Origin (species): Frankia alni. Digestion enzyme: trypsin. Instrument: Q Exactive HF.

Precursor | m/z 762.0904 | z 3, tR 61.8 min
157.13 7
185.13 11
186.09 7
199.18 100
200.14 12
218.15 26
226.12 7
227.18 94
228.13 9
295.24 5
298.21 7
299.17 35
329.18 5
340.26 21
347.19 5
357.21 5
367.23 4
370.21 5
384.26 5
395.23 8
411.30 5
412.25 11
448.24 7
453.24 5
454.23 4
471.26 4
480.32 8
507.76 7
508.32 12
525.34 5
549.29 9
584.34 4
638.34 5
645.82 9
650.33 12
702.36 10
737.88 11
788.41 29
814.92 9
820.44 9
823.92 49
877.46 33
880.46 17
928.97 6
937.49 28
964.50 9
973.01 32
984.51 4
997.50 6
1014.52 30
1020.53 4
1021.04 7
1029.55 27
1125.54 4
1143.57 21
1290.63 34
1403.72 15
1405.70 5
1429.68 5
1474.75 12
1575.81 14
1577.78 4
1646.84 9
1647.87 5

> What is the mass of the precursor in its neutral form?
Take the m/z, subtract 1.00728, multiply what remains by 3, and you get 2283.249 Da.

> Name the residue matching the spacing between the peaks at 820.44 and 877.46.
Measured gap 57.02 versus residue mass 57.02: a match to glycine (G).

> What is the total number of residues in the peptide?
22 residues long.

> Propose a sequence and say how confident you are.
{"LLLANLATALFEHGGITTTEAK": "99%"}

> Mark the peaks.
157.13 [internal-LA-CO]; 185.13 [internal-LA]; 186.09 [internal-AN]; 199.18 [a2]; 200.14 [y2-H2O]; 218.15 [y2]; 227.18 [b2]; 228.13 [internal-NL]; 298.21 [internal-LLA]; 299.17 [internal-LAN]; 329.18 [y3-H2O]; 340.26 [b3]; 347.19 [y3]; 357.21 [internal-LATA]; 370.21 [internal-ANLA]; 411.30 [b4]; 412.25 [internal-LLAN]; 448.24 [y4]; 507.76 [y10^2+]; 508.32 [b5-NH3]; 525.34 [b5]; 549.29 [y5]; 645.82 [y12^2+]; 650.33 [y6]; 702.36 [y13^2+]; 737.88 [y14^2+]; 788.41 [y15^2+]; 814.92 [y16-H2O^2+]; 820.44 [y8]; 823.92 [y16^2+]; 877.46 [y9]; 880.46 [y17^2+]; 928.97 [y18-NH3^2+]; 937.49 [y18^2+]; 964.50 [y19-NH3^2+]; 973.01 [y19^2+]; 997.50 [y10-NH3]; 1014.52 [y10]; 1020.53 [y20-H2O^2+]; 1021.04 [y20-NH3^2+]; 1029.55 [y20^2+]; 1125.54 [y11-H2O]; 1143.57 [y11]; 1290.63 [y12]; 1403.72 [y13]; 1474.75 [y14]; 1575.81 [y15]; 1646.84 [y16]

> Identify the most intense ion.
At m/z 199.18: a2, corresponding to the first 2 residues (LL), charge 1+, minus CO.

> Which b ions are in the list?
b2, b3, b4 and b5.